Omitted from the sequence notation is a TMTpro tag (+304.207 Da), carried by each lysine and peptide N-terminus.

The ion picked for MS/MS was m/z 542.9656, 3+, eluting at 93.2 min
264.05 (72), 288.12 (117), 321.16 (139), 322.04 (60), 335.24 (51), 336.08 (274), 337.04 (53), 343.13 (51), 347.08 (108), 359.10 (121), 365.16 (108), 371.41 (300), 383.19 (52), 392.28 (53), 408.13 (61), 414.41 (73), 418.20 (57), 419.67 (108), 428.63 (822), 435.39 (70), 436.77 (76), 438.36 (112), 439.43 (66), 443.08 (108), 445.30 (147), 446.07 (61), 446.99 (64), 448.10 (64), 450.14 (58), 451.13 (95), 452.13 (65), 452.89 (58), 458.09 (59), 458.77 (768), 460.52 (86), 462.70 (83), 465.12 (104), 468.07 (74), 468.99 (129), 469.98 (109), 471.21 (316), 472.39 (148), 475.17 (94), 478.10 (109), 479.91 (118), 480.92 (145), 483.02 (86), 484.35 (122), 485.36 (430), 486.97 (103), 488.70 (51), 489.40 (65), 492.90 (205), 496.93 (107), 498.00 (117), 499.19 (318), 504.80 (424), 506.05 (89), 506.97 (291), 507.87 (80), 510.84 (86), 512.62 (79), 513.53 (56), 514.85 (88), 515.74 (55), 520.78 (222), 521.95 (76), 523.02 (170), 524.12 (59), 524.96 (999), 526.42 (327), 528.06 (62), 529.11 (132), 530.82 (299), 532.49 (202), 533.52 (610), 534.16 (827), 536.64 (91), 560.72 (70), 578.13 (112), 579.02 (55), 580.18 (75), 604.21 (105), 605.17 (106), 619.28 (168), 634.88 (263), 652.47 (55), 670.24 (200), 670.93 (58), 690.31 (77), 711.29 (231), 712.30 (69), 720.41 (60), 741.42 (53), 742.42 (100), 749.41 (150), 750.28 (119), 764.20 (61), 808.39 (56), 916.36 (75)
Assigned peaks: 288.12 [y2], 359.10 [y3], 619.28 [y5], 690.31 [y6], 916.36 [y8], 458.77 [y8^2], 711.29 [b4], 808.39 [b5], 504.80 [b7^2], 578.13 [b8^2], 634.88 [b9^2], 670.24 [b10^2], 712.30 [b4 isotope]
Best candidate: MSTSPEAFLALR
Estimated confidence: very likely
Runners-up: none
PTMs: only the fixed ones | Theoretical neutral mass: 1625.8772 Da | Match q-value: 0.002 | Source protein: DNA-dependent protein kinase catalytic subunit (PRKDC, P78527) | Protein positions: 3890-3901 | Protein's organism: Homo sapiens | Precursor neutral mass: 1625.875 Da

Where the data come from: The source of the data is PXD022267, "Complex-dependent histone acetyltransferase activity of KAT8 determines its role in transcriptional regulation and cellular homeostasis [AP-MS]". Species: Homo sapiens. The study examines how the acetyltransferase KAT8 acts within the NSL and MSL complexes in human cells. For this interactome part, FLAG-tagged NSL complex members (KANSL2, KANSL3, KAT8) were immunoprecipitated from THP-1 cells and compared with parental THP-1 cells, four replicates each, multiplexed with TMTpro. Experimental condition: strain: THP-1; material: cells, anti-FLAG immunoprecipitate; treatment: anti-FLAG pull-down; mixed bait: parental, FLAG-KANSL2, FLAG-KANSL3, FLAG-KAT8. Proteolysis was carried out with trypsin. Mass spectrometer: Orbitrap Fusion Lumos. Fragmentation method: CID. The fragment scans are low resolution (about ±0.5 m/z).